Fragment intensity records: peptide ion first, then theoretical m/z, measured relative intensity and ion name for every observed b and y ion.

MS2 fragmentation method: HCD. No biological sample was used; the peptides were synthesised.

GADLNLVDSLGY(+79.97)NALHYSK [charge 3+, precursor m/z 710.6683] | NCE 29
1. 129.066 = 31% (b2)
2. 147.113 = 7% (y1)
3. 234.145 = 15% (y2)
4. 244.093 = 74% (b3)
5. 357.177 = 13% (b4)
6. 397.208 = 27% (y3)
7. 471.220 = 7% (b5)
8. 534.267 = 27% (y4)
9. 566.745 = 11% (y9^2)
10. 584.304 = 9% (b6)
11. 623.287 = 10% (y10^2)
12. 647.351 = 8% (y5)
13. 666.803 = 27% (y11^2)
14. 683.372 = 3% (b7)
15. 718.388 = 8% (y6)
16. 724.316 = 60% (y12^2)
17. 773.851 = 100% (y13^2)
18. 830.393 = 45% (y14^2)
19. 832.431 = 11% (y7)
20. 887.414 = 63% (y15^2)
21. 943.956 = 12% (y16^2)
22. 1001.469 = 22% (y17^2)
23. 1075.461 = 10% (y8)
24. 1132.482 = 51% (y9)
25. 1245.566 = 10% (y10)
26. 1332.598 = 16% (y11)
27. 1447.625 = 25% (y12)
28. 1546.694 = 6% (y13)

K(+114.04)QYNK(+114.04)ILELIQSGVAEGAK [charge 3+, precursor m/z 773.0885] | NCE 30
1. 147.113 = 8% (y1)
2. 218.150 = 3% (y2)
3. 275.171 = 20% (y3)
4. 371.204 = 20% (b2)
5. 404.214 = 13% (y4)
6. 423.719 = 6% (y9^2)
7. 445.728 = 8% (b5^2)
8. 475.251 = 27% (y5)
9. 480.261 = 8% (y10^2)
10. 502.270 = 19% (b6^2)
11. 534.267 = 13% (b3)
12. 536.803 = 4% (y11^2)
13. 558.812 = 18% (b7^2)
14. 574.320 = 8% (y6)
15. 601.325 = 5% (y12^2)
16. 623.333 = 44% (b8^2)
17. 631.341 = 47% (y7)
18. 648.310 = 11% (b4)
19. 657.867 = 11% (y13^2)
20. 679.875 = 46% (b9^2)
21. 714.409 = 3% (y14^2)
22. 718.373 = 88% (y8)
23. 736.417 = 11% (b10^2)
24. 800.446 = 3% (b11^2)
25. 846.432 = 100% (y9)
26. 890.448 = 18% (b5)
27. 959.516 = 59% (y10)
28. 1003.532 = 29% (b6)
29. 1072.600 = 26% (y11)
30. 1116.616 = 14% (b7)
31. 1201.642 = 23% (y12)
32. 1245.659 = 8% (b8)
33. 1314.726 = 11% (y13)
34. 1358.743 = 8% (b9)
35. 1471.827 = 4% (b10)

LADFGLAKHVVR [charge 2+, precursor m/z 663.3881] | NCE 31
1. 175.119 = 29% (y1)
2. 185.128 = 22% (b2)
3. 274.187 = 13% (y2)
4. 300.155 = 53% (b3)
5. 355.227 = 6% (y6^2)
6. 373.256 = 14% (y3)
7. 411.769 = 7% (y7^2)
8. 440.280 = 27% (y8^2)
9. 447.224 = 2% (b4)
10. 477.264 = 3% (b9^2)
11. 504.245 = 20% (b5)
12. 510.315 = 60% (y4)
13. 513.814 = 100% (y9^2)
14. 571.327 = 70% (y10^2)
15. 606.846 = 58% (y11^2)
16. 617.329 = 8% (b6)
17. 638.410 = 46% (y5)
18. 688.366 = 4% (b7)
19. 709.447 = 80% (y6)
20. 816.461 = 2% (b8)
21. 822.531 = 24% (y7)
22. 879.552 = 78% (y8)
23. 953.520 = 2% (b9)
24. 1026.621 = 23% (y9)
25. 1052.589 = 5% (b10)
26. 1141.648 = 33% (y10)
27. 1151.657 = 7% (b11)
28. 1212.685 = 6% (y11)

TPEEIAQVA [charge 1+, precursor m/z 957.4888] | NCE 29
1. 199.108 = 13% (b2)
2. 328.150 = 17% (b3)
3. 457.193 = 100% (b4)
4. 570.277 = 59% (b5)
5. 641.314 = 34% (b6)
6. 769.373 = 37% (b7)
7. 868.441 = 20% (b8)

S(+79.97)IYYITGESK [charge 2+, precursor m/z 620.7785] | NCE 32
1. 147.113 = 12% (y1)
2. 234.145 = 26% (y2)
3. 281.090 = 13% (b2)
4. 363.187 = 4% (y3)
5. 399.206 = 1% (y7^2)
6. 420.209 = 24% (y4)
7. 444.153 = 12% (b3)
8. 480.737 = 3% (y8^2)
9. 521.257 = 59% (y5)
10. 537.279 = 1% (y9^2)
11. 634.341 = 68% (y6)
12. 797.404 = 100% (y7)
13. 960.467 = 60% (y8)
14. 1073.551 = 2% (y9)

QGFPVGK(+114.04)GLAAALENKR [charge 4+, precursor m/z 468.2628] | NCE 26
1. 175.119 = 2% (y1)
2. 186.087 = 3% (b2)
3. 209.132 = 3% (y3^2)
4. 273.653 = 1% (y4^2)
5. 303.214 = 1% (y2)
6. 329.198 = 1% (y9^3)
7. 330.195 = 7% (y5^2)
8. 333.156 = 13% (b3)
9. 365.714 = 10% (y6^2)
10. 401.233 = 18% (y7^2)
11. 414.722 = 1% (b7^2)
12. 417.257 = 7% (y3)
13. 428.918 = 31% (y11^3)
14. 430.208 = 5% (b4)
15. 436.751 = 49% (y8^2)
16. 447.925 = 53% (y12^3)
17. 480.948 = 14% (y13^3)
18. 493.293 = 16% (y9^2)
19. 513.298 = 80% (y14^3)
20. 521.804 = 100% (y10^2)
21. 529.277 = 6% (b5)
22. 546.299 = 17% (y4)
23. 562.321 = 8% (y15^3)
24. 581.328 = 3% (y16^3)
25. 586.298 = 6% (b6)
26. 642.873 = 9% (y11^2)
27. 659.383 = 13% (y5)
28. 662.872 = 1% (b13^2)
29. 671.383 = 38% (y12^2)
30. 720.918 = 5% (y13^2)
31. 730.421 = 12% (y6)
32. 769.444 = 7% (y14^2)
33. 801.458 = 6% (y7)
34. 872.495 = 5% (y8)
35. 1042.600 = 2% (y10)

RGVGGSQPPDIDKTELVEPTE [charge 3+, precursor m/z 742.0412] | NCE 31
1. 148.060 = 10% (y1)
2. 249.108 = 39% (y2)
3. 313.198 = 3% (b3)
4. 346.161 = 100% (y3)
5. 370.220 = 1% (b4)
6. 427.241 = 3% (b5)
7. 475.203 = 10% (y4)
8. 514.273 = 8% (b6)
9. 642.332 = 94% (b7)
10. 687.356 = 3% (y6)
11. 704.863 = 5% (b14^2)
12. 739.385 = 7% (b8)
13. 769.384 = 11% (b15^2)
14. 791.896 = 4% (y14^2)
15. 816.399 = 3% (y7)
16. 825.926 = 8% (b16^2)
17. 875.460 = 7% (b17^2)
18. 939.981 = 12% (b18^2)
19. 951.464 = 14% (b10)
20. 1064.548 = 11% (b11)
21. 1179.575 = 12% (b12)
22. 1307.670 = 2% (b13)

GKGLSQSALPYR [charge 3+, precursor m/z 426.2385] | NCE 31
1. 175.119 = 26% (y1)
2. 186.124 = 4% (b2)
3. 218.121 = 15% (y3^2)
4. 274.663 = 2% (y4^2)
5. 329.680 = 2% (b7^2)
6. 338.182 = 8% (y2)
7. 356.229 = 2% (b4)
8. 435.235 = 100% (y3)
9. 443.261 = 3% (b5)
10. 548.319 = 24% (y4)
11. 571.320 = 5% (b6)
12. 610.343 = 4% (y11^2)
13. 619.356 = 10% (y5)
14. 658.352 = 5% (b7)
15. 706.388 = 11% (y6)
16. 729.389 = 10% (b8)

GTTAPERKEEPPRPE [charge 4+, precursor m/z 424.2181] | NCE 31
1. 148.060 = 2% (y1)
2. 159.076 = 10% (b2)
3. 245.113 = 5% (y2)
4. 298.164 = 15% (y5^2)
5. 401.214 = 10% (y3)
6. 455.237 = 68% (y11^3)
7. 478.916 = 16% (y12^3)
8. 498.267 = 39% (y4)
9. 512.599 = 5% (y13^3)
10. 569.304 = 5% (y9^2)
11. 595.320 = 30% (y5)
12. 633.826 = 6% (y10^2)
13. 682.352 = 100% (y11^2)
14. 717.870 = 6% (y12^2)
15. 724.362 = 2% (y6)

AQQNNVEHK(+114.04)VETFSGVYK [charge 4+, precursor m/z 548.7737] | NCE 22
1. 147.113 = 6% (y1)
2. 200.103 = 45% (b2)
3. 277.153 = 7% (y5^2)
4. 310.176 = 6% (y2)
5. 328.162 = 7% (b3)
6. 350.687 = 5% (y6^2)
7. 401.211 = 3% (y7^2)
8. 464.560 = 8% (b11^3)
9. 466.266 = 17% (y4)
10. 498.243 = 5% (b12^3)
11. 515.266 = 4% (y9^2)
12. 546.282 = 6% (y13^3)
13. 547.266 = 9% (b13^3)
14. 553.298 = 43% (y5)
15. 556.247 = 7% (b5)
16. 576.276 = 3% (b14^3)
17. 622.311 = 17% (y15^3)
18. 664.997 = 100% (y16^3)
19. 696.337 = 16% (b11^2)
20. 700.366 = 18% (y6)
21. 704.865 = 5% (y11^2)
22. 707.684 = 9% (y17^3)
23. 769.386 = 11% (y12^2)
24. 801.414 = 17% (y7)
25. 820.395 = 4% (b13^2)
26. 875.942 = 4% (y14^2)
27. 930.457 = 12% (y8)